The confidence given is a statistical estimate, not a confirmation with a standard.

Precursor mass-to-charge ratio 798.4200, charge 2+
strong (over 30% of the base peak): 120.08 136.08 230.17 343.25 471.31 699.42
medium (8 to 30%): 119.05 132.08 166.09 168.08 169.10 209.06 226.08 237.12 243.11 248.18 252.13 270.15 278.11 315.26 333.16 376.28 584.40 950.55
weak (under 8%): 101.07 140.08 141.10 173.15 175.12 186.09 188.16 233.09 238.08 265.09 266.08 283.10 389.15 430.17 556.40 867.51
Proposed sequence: [TMT6plex]-IQLDPATYNQGF (99%)
Modifications: a TMT 6/10/11-plex tag on the N-terminus
Chemical formula: C70[13C]4H111N16[15N]O22
Matched intensity: 75%
Measured neutral mass: 1594.825 Da
What each peak is:
101.07: immonium Q
120.08: immonium F
136.08: immonium Y
141.10: internal-PA-CO
166.09: y1
169.10: internal-PA
186.09: internal-QG
230.17: cleaved tag
243.11: internal-NQ
252.13: internal-PAT-H2O
270.15: internal-PAT
278.11: internal-YN
315.26: a1
333.16: y3-H2O
343.25: b1
471.31: b2
556.40: a3
584.40: b3
699.42: b4
867.51: b6
950.55: b7-H2O

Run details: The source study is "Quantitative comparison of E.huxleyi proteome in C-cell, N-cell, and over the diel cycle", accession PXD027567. The sample was prepared from Emiliania huxleyi. The digest was prepared with trypsin. Run on Q Exactive HF, fragmented with HCD.